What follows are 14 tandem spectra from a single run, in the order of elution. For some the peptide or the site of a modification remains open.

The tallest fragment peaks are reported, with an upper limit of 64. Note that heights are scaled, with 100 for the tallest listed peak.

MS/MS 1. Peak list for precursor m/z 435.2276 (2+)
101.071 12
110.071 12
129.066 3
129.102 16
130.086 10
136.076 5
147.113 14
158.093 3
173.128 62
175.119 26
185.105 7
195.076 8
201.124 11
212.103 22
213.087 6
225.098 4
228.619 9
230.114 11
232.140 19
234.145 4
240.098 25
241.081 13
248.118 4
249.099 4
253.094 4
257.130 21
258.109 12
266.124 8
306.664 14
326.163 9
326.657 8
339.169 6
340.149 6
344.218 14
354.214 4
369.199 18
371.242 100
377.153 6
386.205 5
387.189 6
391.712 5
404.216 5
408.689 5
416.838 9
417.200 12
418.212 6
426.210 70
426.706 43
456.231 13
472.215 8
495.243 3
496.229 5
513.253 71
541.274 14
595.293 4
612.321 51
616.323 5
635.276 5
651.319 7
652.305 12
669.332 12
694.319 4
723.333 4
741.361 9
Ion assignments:
y1 +K 147.113
y3 +QE 404.216
y4 +H 541.274
y5 +Q 669.332
y6^2 +L 391.712
b2 +SL 201.124
y1-H2O 129.102
y1-NH3 130.086
y3-H2O 386.205
y3-NH3 387.189
y5-H2O 651.319
y5-NH3 652.305
y5-H2O^2 326.163
y5-NH3^2 326.657
a2 173.128
immonium Q 101.071
immonium H 110.071
Match: SLQHQEK
Confidence: firm
Next best: -
Share of listed intensity explained: 23%

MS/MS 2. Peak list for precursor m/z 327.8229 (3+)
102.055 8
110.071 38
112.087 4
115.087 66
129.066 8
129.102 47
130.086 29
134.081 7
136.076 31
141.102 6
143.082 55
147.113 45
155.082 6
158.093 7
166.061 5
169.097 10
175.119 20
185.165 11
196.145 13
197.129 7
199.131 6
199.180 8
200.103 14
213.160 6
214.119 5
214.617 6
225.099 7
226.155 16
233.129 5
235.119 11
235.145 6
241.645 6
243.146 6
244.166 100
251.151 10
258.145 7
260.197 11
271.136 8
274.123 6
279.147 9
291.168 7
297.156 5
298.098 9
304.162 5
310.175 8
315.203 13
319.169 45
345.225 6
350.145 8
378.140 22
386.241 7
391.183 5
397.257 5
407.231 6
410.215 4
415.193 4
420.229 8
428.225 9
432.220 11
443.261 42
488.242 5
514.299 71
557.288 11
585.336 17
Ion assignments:
y1 +R 175.119
b2 +QA 200.103
b3 +A 271.136
y1-NH3 158.093
a3 243.146
immonium R-NH3 112.087
immonium Y 136.076
Match: QAAQMYNR
Confidence: speculative
Next best: GKEMDC[Carbamidomethyl]LK picked at isotope +1 [speculative]
The fragments do not clearly separate these candidates.

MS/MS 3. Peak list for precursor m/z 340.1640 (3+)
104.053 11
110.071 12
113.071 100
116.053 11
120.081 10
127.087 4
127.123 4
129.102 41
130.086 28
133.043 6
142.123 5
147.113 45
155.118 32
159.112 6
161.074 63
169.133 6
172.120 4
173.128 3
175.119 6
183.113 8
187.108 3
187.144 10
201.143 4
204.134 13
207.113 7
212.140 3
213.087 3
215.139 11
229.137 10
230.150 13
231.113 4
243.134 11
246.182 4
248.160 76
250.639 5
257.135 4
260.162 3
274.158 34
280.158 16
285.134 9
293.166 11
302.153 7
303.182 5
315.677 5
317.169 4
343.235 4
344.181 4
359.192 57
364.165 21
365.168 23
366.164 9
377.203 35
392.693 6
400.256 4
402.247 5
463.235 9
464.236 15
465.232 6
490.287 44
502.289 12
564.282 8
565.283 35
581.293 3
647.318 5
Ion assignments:
y1 +K 147.113
y2 +V 246.182
y3 +P 343.235
y3^2 172.120
y4 +G 400.256
y6 +C[Carbamidomethyl]S 647.318
y7^2 +H 392.693
y1-H2O 129.102
y1-NH3 130.086
a2 207.113
immonium H 110.071
immonium F 120.081
immonium C(cam) 133.043
Match: SFHC[Carbamidomethyl]SGPVK
Confidence: good
Next best: -
Share of listed intensity explained: 18%

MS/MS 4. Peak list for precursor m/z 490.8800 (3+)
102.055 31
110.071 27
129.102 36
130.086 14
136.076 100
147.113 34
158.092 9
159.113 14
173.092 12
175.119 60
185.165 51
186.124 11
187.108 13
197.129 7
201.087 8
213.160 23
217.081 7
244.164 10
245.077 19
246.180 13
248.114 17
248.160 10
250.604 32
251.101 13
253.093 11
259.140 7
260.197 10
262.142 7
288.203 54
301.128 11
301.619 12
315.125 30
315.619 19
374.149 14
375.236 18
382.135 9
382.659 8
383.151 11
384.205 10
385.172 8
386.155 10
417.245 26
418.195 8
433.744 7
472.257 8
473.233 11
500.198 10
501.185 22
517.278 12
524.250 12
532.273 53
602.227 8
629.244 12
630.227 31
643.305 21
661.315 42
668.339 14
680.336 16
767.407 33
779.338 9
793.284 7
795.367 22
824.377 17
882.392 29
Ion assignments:
y1 +R 175.119
y2 +I 288.203
y3 +E 417.245
y4 +D 532.273
y5 +E 661.315
y6 +Y 824.377
y1-NH3 158.092
y5-H2O 643.305
b2-H2O 248.114
b3-H2O 385.172
b3-NH3 386.155
b4-H2O 500.198
b4-NH3 501.185
b4-H2O^2 250.604
b5-H2O 629.244
b5-NH3 630.227
b5-H2O^2 315.125
b5-NH3^2 315.619
b6-NH3 793.284
int(DE-CO) 217.081
int(DE) 245.077
int(HD) 253.093
int(HDE) 382.135
immonium E 102.055
immonium H 110.071
immonium Y 136.076
Match: QHHDEYEDEIR
Confidence: firm
Next best: -
Share of listed intensity explained: 55%

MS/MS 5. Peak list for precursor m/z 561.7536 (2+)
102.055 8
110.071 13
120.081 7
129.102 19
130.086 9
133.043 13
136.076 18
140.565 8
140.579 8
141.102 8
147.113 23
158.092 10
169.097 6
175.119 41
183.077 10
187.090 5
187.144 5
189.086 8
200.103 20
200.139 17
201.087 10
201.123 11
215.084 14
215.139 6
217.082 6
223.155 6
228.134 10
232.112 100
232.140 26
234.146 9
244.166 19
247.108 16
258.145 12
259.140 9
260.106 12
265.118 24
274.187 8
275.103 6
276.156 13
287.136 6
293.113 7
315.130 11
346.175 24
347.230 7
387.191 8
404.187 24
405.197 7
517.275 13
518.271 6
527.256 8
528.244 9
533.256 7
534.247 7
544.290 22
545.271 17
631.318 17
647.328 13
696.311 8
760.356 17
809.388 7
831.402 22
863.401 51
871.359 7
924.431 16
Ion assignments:
y1 +K 147.113
y2 +E 276.156
y3 +E 405.197
y5 +LE 647.328
y7 +SE 863.401
b2 +C[Carbamidomethyl]V 260.106
y1-H2O 129.102
y1-NH3 130.086
y2-H2O 258.145
y3-H2O 387.191
a1 133.043
a2 232.112
immonium E 102.055
Match: C[Carbamidomethyl]VSELEEEK
Confidence: firm
Next best: -
Share of listed intensity explained: 31%
Likely interfering peptide: EYAENIGDGR/2 at m/z 562.25, with y1 175.119, y2 232.140, b2 293.113, y4 404.187, y5 517.275, y6 631.318, y7 760.356

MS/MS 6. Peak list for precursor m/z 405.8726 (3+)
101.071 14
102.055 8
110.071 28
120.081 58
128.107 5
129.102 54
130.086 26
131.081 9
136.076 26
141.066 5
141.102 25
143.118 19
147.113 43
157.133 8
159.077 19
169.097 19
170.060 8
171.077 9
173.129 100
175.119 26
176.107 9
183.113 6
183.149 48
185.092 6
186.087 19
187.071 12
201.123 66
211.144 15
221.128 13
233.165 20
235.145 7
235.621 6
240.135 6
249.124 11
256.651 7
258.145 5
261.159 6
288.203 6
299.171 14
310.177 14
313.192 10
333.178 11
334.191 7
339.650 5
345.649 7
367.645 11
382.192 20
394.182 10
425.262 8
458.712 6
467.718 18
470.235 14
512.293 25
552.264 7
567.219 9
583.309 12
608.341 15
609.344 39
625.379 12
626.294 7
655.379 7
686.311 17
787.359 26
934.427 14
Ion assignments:
y1 +K 147.113
y3 +GE 333.178
y4 +H 470.235
y4^2 235.621
y6 +SE 686.311
y7 +T 787.359
y7^2 394.182
y8 +F 934.427
y8^2 467.718
y10^3 +PI 382.192
b2 +AP 169.097
y1-H2O 129.102
y1-NH3 130.086
y2-H2O 258.145
y8-H2O^2 458.712
a2 141.102
immonium E 102.055
immonium H 110.071
immonium F 120.081
Match: APIFTSEHGEK
Confidence: firm
Next best: -
Share of listed intensity explained: 36%

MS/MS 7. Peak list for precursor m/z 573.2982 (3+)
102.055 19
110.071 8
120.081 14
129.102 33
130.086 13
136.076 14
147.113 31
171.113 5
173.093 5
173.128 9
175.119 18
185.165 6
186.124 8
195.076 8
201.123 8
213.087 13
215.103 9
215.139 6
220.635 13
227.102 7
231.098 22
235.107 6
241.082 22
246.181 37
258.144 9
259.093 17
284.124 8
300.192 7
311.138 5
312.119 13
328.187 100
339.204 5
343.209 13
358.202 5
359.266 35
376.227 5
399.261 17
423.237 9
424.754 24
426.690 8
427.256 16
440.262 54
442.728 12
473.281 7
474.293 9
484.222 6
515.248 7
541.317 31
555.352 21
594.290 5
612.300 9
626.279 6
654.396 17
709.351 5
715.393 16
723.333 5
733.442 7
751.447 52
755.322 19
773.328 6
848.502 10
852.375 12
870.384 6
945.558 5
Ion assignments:
y1 +R 175.119
y3 +PA 343.209
y4 +P 440.262
y4^2 220.635
y6 +LT 654.396
y7 +P 751.447
y7^2 376.227
y8 +P 848.502
y8^2 424.754
y9 +P 945.558
y9^2 473.281
b2 +EE 259.093
b5 +AGK 515.248
b7 +EE 773.328
b8 +P 870.384
b9^2 +P 484.222
y4-NH3 423.237
y7-H2O 733.442
b2-H2O 241.082
b3-H2O 312.119
b6-H2O 626.279
b7-H2O 755.322
b8-H2O 852.375
b8-H2O^2 426.690
a1 102.055
a2 231.098
int(GK) 186.124
int(LT) 215.139
int(EP) 227.102
int(KE) 258.144
Match: EEAGKEEPPPLTPPAR
Confidence: firm
Next best: -
Share of listed intensity explained: 45%

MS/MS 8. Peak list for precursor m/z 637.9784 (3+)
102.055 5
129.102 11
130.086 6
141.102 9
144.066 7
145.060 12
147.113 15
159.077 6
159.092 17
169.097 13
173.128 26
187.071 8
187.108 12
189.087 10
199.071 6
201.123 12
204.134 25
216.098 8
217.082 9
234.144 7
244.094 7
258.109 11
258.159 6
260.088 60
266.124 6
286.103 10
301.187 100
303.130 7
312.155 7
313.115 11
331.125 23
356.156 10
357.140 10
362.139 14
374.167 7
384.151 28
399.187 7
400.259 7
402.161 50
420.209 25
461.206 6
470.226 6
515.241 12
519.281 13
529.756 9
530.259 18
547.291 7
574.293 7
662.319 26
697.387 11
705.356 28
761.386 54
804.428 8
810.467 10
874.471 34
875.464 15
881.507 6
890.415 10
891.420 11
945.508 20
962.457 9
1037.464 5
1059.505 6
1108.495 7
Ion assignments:
y1 +K 147.113
y2 +G 204.134
y4 +SE 420.209
y5 +V 519.281
y6 +W 705.356
y7 +V 804.428
y8 +A 875.464
b2 +DT 217.082
b9 1037.464
b10 +A 1108.495
y1-H2O 129.102
y1-NH3 130.086
y2-NH3 187.108
b2-H2O 199.071
b3-H2O 312.155
b8-H2O 890.415
a2 189.087
int(GEA) 258.109
immonium E 102.055
immonium W 159.092
Match: DTIQHQQGEAVWVSEGK
Confidence: firm
Next best: -
Share of listed intensity explained: 25%

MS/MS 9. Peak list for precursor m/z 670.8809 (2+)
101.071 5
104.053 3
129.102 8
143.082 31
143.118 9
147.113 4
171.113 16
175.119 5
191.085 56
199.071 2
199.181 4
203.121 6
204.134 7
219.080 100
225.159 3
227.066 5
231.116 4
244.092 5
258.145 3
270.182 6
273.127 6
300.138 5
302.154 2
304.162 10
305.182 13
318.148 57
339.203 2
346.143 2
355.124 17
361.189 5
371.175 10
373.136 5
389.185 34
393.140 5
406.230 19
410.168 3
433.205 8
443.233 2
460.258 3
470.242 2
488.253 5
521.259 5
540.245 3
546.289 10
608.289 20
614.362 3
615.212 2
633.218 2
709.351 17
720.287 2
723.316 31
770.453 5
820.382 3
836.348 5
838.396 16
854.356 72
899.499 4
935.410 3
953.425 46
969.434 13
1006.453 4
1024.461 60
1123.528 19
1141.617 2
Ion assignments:
y1 +R 175.119
y6 614.362
y8 +GV 770.453
y9 +E 899.499
y11 +EL 1141.617
Match: KAELEGVAVTAPR
Confidence: good
Next best: -
Share of listed intensity explained: 2%
Likely interfering peptide: SMVAVMDSDTTGK/2 at m/z 671.30, with y1 147.113, y2 204.134, b2 219.080, y3 305.182, b3 318.148, b4 389.185, y4 406.230, b5 488.253, y5 521.259, y6 608.289, y7 723.316, y8 854.356, y9 953.425, y10 1024.461, y11 1123.528

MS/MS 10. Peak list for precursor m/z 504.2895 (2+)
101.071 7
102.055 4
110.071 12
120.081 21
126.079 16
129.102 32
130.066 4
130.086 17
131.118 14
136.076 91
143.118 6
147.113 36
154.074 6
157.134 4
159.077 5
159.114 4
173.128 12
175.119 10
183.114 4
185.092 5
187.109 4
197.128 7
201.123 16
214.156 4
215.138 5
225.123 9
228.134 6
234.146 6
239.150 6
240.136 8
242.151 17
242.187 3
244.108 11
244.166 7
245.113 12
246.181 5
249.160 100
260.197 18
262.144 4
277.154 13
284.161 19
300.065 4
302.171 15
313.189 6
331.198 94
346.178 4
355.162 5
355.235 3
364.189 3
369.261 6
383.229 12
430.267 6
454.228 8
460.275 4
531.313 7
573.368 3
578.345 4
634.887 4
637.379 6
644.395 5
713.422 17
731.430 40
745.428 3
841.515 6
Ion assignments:
y1 +K 147.113
y2 +S 234.146
y3 +P 331.198
y4 +V 430.267
y5 +T 531.313
y6 +I 644.395
y7 +S 731.430
b2 +YI 277.154
b3 +S 364.189
y1-H2O 129.102
y1-NH3 130.086
y3-H2O 313.189
y7-H2O 713.422
b3-H2O 346.178
a2 249.160
int(IS-CO) 173.128
int(IS-H2O) 183.114
int(PS) 185.092
int(VP) 197.128
int(IS) 201.123
int(IT) 215.138
int(VPS) 284.161
int(SIT) 302.171
immonium Y 136.076
Match: YISITVPSK
Confidence: good
Next best: -
Share of listed intensity explained: 65%

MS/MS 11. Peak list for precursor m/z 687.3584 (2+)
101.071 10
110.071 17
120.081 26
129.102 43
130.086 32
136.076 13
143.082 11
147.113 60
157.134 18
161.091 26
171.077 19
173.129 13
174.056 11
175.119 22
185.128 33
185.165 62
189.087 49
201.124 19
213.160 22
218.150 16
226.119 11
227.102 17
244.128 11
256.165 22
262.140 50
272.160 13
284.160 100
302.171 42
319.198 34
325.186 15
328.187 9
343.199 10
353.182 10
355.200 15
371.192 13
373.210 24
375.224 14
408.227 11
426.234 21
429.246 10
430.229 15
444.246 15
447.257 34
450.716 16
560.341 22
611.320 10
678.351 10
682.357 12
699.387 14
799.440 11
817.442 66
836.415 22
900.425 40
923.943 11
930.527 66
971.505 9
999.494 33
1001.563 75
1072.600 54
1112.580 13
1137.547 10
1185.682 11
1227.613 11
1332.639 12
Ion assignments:
y1 +K 147.113
y2 +D 262.140
y3 +L 375.224
b2 +TV 201.124
b8 999.494
b9 +L 1112.580
b10 +D 1227.613
y1-H2O 129.102
y1-NH3 130.086
y2-H2O 244.128
a2 173.129
a8 971.505
prec-H2O^2 678.351
immonium H 110.071
Match: TVHEM[Oxidation]KKELDK
Confidence: good
Next best: -
Share of listed intensity explained: 21%
Likely interfering peptide: TSLAALEQIQTAK/2 at m/z 687.39, with b2 189.087, y2 218.150, b3 302.171, y3 319.198, b4 373.210, b5 444.246, y4 447.257, y5 560.341, y7 817.442, y8 930.527, y9 1001.563, y10 1072.600, y11 1185.682

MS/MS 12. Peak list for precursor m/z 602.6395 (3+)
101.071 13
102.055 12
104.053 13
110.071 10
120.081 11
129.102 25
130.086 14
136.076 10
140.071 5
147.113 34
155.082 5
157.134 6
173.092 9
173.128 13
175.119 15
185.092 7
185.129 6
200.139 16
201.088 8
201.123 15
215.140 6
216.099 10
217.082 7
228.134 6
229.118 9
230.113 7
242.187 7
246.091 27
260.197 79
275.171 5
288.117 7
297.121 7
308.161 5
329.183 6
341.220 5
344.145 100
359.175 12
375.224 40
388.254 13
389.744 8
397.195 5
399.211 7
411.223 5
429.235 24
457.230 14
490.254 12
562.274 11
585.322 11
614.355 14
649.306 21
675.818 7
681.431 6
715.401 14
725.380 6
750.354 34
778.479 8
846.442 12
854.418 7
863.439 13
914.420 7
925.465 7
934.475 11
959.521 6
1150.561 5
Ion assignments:
y1 +R 175.119
y3 +SH 399.211
y4 +Y 562.274
y5 +S 649.306
y6 +T 750.354
y7 +L 863.439
y8 +A 934.475
y10 +SE 1150.561
y12^2 +AE 675.818
b2 +QT 230.113
b7-H2O 725.380
b9-H2O 925.465
a1 101.071
int(AES) 288.117
immonium E 102.055
immonium H 110.071
immonium Y 136.076
Match: QTLLAESEALTSYSHR
Confidence: firm
Next best: -
Share of listed intensity explained: 22%

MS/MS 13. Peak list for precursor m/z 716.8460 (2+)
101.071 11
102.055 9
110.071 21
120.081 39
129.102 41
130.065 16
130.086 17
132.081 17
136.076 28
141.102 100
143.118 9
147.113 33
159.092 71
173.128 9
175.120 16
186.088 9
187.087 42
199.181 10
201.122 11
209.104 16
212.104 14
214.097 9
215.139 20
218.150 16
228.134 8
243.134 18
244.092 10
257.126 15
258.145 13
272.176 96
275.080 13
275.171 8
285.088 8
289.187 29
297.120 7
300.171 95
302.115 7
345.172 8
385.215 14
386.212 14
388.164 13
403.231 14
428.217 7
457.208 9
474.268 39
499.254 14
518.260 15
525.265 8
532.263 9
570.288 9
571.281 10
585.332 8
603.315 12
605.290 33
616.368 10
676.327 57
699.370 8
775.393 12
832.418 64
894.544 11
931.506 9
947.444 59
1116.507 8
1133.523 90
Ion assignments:
y1 +K 147.113
y2 +Q 275.171
y3 +Q 403.231
y4 +D 518.260
y5 +S 605.290
y6 +A 676.327
y7 +V 775.393
y8 +G 832.418
y9 +D 947.444
y10 +W 1133.523
b2 +LW 300.171
y1-H2O 129.102
y1-NH3 130.086
y2-NH3 258.145
y10-NH3 1116.507
a2 272.176
int(GVA) 228.134
int(DQ) 244.092
int(QQ) 257.126
int(WD) 302.115
immonium Q 101.071
immonium W 159.092
Match: LWWDGVASDQQK
Confidence: firm
Next best: -
Share of listed intensity explained: 53%

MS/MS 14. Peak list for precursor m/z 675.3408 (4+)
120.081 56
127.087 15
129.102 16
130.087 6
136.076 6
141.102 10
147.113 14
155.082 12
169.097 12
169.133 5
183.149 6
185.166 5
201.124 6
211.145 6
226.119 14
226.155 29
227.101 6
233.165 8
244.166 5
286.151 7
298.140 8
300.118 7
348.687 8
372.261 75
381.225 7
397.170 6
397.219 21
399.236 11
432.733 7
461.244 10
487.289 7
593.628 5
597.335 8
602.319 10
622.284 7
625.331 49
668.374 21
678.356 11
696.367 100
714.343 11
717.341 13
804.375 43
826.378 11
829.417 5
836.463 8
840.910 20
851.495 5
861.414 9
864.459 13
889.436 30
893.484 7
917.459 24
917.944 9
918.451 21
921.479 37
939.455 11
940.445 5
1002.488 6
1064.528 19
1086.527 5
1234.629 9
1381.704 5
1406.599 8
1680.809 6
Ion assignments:
y1 +K 147.113
y3 +PK 372.261
y4 +D 487.289
y5 +D 602.319
y6 +D 717.341
y7 +S 804.375
y8 +L 917.459
y9 +F 1064.528
y11 +GL 1234.629
y12 +F 1381.704
y15 +PSD 1680.809
y15^2 840.910
y16^2 +P 889.436
y17^2 +G 917.944
b2 +ER 286.151
b3 +I 399.236
b5 +PE 625.331
b6 +A 696.367
b6^2 348.687
b8 +PA 864.459
b8^2 432.733
b9 +G 921.479
b9^2 461.244
y1-H2O 129.102
y1-NH3 130.087
b3-H2O 381.225
b6-H2O 678.356
a5 597.335
a6 668.374
a8 836.463
a9 893.484
int(GP-CO) 127.087
int(AP-CO) 141.102
int(GP) 155.082
int(AP) 169.097
int(IP-CO) 183.149
int(LS) 201.124
int(IP) 211.145
int(PAG) 226.119
int(PK) 226.155
int(PE) 227.101
int(PEA) 298.140
int(PSD) 300.118
int(PPSD) 397.170
immonium F 120.081
Match: ERIPEAPAGPPSDFGLFLSDDDPKK
Confidence: firm
Next best: -
Share of listed intensity explained: 83%

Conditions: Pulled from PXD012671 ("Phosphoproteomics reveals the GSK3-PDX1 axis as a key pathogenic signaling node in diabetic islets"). The study covers Homo sapiens and Mus musculus. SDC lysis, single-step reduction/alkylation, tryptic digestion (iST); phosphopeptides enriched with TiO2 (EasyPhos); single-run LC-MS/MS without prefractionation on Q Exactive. Recorded for this sample: material: pancreatic islets. The proteins were cleaved with trypsin. MS instrument: Q Exactive | fragmentation: HCD.